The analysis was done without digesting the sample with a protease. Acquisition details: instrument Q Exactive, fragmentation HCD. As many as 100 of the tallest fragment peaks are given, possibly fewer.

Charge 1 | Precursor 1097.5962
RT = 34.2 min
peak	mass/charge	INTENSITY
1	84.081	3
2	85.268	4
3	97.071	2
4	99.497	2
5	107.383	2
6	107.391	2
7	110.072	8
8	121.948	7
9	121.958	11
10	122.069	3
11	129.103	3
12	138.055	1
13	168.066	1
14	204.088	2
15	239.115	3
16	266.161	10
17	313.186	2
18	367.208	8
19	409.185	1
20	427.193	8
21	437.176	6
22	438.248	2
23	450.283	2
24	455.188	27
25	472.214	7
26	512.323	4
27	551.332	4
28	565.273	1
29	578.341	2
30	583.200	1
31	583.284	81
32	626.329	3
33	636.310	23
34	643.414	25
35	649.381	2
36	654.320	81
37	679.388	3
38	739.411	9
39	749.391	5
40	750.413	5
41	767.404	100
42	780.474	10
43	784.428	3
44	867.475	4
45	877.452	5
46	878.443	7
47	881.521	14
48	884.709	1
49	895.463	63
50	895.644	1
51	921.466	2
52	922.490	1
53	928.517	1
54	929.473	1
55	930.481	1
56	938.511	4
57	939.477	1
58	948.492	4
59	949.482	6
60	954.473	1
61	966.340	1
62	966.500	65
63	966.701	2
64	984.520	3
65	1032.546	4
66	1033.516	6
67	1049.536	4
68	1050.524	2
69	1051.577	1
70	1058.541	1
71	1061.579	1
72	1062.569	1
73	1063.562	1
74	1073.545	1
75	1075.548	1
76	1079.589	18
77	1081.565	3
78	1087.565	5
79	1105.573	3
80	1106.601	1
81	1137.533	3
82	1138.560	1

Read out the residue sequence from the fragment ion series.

Precursor m/z = 1097.5962, charge = 1+, neutral mass = 1096.589 Da.

y ladder (C-terminus first), start = water + proton (19.018):
y? 643.414: +624.396 = an unassigned stretch
y? 780.474: +137.060 = H
y? 881.521: +101.047 = T
Difference between MH+ and the last y ion: 216.08 = possibly C + L/I, or D + T, or E + S (order not shown)

b-ion ladder, read starting at the N-terminus, from a single proton (1.007):
b? 455.188: +454.181 = an unassigned stretch
b? 583.284: +128.096 = K
b? 654.320: +71.036 = A
b? 767.404: +113.084 = L/I
b? 895.463: +128.059 = Q
b? 966.500: +71.037 = A
From the final b ion to the whole peptide (MH+ minus water): 113.09 = L/I

That gives (216.08 Da)THKALQAL; these steps do not settle the rest. I and L are not distinguished.

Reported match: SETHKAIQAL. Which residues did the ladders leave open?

The gap of 216.08 is SE, calculated 216.075.
Peptide mass: 1096.588 Da (calculated).

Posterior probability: 99%
Assigned peaks: 84.081 -> immonium K-NH3; 110.072 -> immonium H; 239.115 -> int(TH); 266.161 -> int(HK); 313.186 -> y3-H2O; 367.208 -> int(THK); 427.193 -> a4; 438.248 -> int(THKA); 450.283 -> int(HKAI); 455.188 -> b4; 565.273 -> b5-H2O; 583.284 -> b5; 626.329 -> a6; 636.310 -> b6-H2O; 643.414 -> y6; 654.320 -> b6; 739.411 -> a7; 749.391 -> b7-H2O; 767.404 -> b7; 780.474 -> y7; 867.475 -> a8; 877.452 -> b8-H2O; 878.443 -> b8-NH3; 881.521 -> y8; 895.463 -> b8; 938.511 -> a9; 948.492 -> b9-H2O; 949.482 -> b9-NH3; 966.500 -> b9; 1079.589 -> precursor-H2O